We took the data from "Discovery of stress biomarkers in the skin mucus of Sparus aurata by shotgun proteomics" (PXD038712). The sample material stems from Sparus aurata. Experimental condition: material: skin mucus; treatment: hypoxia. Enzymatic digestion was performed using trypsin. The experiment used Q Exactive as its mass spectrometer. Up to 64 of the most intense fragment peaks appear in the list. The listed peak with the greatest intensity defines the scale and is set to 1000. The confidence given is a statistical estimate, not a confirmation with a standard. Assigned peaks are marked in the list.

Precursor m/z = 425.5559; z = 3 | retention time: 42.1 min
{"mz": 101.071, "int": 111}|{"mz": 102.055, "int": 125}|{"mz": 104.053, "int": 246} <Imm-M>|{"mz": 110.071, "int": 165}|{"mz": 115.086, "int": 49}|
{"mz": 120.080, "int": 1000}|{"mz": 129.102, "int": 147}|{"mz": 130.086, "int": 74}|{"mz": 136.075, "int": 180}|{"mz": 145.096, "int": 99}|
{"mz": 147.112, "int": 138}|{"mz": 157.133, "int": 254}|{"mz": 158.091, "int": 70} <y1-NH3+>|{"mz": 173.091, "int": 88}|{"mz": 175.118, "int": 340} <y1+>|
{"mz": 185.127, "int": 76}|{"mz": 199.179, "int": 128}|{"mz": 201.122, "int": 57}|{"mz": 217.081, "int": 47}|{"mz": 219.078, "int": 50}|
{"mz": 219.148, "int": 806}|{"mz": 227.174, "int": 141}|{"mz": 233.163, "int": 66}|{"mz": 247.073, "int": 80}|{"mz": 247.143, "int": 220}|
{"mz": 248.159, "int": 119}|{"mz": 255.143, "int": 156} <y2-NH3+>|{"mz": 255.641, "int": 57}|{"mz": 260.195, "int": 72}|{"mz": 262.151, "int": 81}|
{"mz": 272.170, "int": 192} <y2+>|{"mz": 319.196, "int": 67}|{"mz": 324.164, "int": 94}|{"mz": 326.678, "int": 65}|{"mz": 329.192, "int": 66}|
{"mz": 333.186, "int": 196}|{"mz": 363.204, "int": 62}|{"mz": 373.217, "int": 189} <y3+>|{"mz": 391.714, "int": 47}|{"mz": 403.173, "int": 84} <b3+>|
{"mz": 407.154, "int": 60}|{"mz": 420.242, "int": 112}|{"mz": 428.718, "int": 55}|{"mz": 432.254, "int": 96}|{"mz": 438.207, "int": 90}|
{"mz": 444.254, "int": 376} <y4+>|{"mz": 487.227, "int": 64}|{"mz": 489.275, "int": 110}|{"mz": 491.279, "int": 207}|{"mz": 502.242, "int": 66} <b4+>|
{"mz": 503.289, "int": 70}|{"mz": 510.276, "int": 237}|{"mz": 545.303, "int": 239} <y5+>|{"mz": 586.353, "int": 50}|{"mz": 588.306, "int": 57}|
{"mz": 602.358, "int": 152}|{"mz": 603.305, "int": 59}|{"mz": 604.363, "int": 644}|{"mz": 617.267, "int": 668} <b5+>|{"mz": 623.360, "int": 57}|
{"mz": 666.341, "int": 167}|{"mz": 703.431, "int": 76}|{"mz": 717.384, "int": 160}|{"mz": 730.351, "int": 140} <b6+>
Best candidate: MRDVDLTATPR (prob. 0.99)
Modifications: none
Chemical formula: C52H91N17O18S
Calculated monoisotopic mass: 1273.6449 Da
Share of listed intensity explained: 27%
Backbone bonds with an ion: 8 of 10
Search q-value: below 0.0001
Protein: Hemopexin (hpxb, A0A671UBA2)
Position in protein: 364-374
Observed mass: 1273.646 Da
Residues the ladder does not order: M1-D3